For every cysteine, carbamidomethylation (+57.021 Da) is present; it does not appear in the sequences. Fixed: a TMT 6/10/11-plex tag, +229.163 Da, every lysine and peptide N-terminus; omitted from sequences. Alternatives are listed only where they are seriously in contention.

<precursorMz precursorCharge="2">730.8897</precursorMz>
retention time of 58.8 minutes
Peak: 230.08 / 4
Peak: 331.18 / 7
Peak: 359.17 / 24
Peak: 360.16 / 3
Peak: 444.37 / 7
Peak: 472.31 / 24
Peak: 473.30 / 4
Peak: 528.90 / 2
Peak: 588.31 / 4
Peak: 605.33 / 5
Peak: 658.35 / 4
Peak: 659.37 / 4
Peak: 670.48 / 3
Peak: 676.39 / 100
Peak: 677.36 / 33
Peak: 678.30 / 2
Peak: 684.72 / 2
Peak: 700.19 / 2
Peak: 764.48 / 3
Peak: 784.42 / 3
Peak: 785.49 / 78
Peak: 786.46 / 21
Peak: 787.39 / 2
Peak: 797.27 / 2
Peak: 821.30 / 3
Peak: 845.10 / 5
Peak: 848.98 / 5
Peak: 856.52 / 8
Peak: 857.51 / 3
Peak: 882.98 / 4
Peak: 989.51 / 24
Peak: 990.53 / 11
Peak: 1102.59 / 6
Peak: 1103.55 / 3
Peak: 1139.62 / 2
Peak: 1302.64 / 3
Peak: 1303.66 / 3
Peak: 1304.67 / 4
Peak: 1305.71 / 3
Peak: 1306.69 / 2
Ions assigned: y4 (605.33) | y5 (676.39) | y8 (989.51) | y9 (1102.59) | b1 (359.17) | b2 (472.31) | b4 (670.48) | b5 (785.49) | b6 (856.52) | b8 (1139.62) | y4-NH3 (588.31) | y5-H2O (658.35) | y5-NH3 (659.37) | a1 (331.18) | a2 (444.37) | b1+i (360.16) | b2+i (473.30) | y5+i (677.36) | b5+i (786.46) | b6+i (857.51) | y8+i (990.53) | y9+i (1103.55)
Proposed peptides:
1) EIPTDAPWFR, 99%
Theoretical neutral mass: 1459.7663 Da
Precursor mass error: -1.0 ppm
Backbone bonds with an ion: 6 of 9
Observed mass: 1459.765 Da

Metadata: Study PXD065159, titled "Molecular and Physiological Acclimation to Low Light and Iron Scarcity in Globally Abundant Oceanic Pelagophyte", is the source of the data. Species of origin: Pelagomonas calceolata. Experimental condition: strain: CCMP1756; material: cells; medium: Aquil synthetic seawater; mixed conditions: iron replete, deplete and resupply at high and low light, day and night, plus pooled reference; fraction: 9. Proteins were proteolysed with trypsin. Instrument used: LTQ Orbitrap Velos. Fragmentation used: CID. Fragments were measured at unit resolution, so match them within 0.5 m/z.